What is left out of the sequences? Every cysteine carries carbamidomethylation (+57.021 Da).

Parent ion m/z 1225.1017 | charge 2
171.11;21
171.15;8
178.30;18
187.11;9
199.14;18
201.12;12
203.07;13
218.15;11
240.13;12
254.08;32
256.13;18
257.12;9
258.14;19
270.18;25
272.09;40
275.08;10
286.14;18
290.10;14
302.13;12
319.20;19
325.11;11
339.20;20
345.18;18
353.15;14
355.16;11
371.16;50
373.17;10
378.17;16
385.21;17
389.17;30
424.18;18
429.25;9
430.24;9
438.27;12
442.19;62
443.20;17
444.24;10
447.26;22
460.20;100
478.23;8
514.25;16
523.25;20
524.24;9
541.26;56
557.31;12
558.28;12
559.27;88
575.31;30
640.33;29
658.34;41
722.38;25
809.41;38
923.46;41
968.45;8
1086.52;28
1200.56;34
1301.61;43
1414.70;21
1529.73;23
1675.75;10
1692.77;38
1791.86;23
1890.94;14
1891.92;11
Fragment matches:
b(5)	460.20
b(6)	559.27
b(5)-18	442.19
b(6)-18	541.26
b(4)-18	371.16
y(11)	1301.61
b(7)	658.34
y(8)	923.46
b(3)-18	272.09
y(7)	809.41
y(14)	1692.77
y(10)	1200.56
y(5)	575.31
b(4)	389.17
b(7)-18	640.33
y(9)	1086.52
VAV internal	270.18
y(6)	722.38
y(13)	1529.73
y(15)	1791.86
y(4)	447.26
VA internal	171.11
y(12)	1414.70
y(3)	319.20
SVA internal	258.14
VV internal	199.14
SSVA internal	345.18
VYD internal	378.17
b(3)	290.10
y(16)	1890.94
b(2)	203.07
SVA-18 internal	240.13
y(2)-17	201.12
y(5)-17	558.28
y(5)-18	557.31
y(2)	218.15
y(14)-17	1675.75
y(4)-18	429.25
SV internal	187.11
QQ internal	257.12
VV-28 internal	171.15
First choice: DSSVAVVVYDITNYNSFQQTAK
Certainty: firm, 99%
Also possible: none in contention
Mods: none; Monoisotopic mass: 2448.1809 Da; Bonds covered: 19 of 21; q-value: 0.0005; Order not shown by the fragments: D1-S2, A21-K22

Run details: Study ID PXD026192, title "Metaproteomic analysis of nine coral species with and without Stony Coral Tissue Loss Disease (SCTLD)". Conditions of this sample: organism: Meandrina meandrites; material: coral nubbin (tissue with skeleton). Proteolysis: trypsin. Source instrument: Orbitrap Fusion Lumos.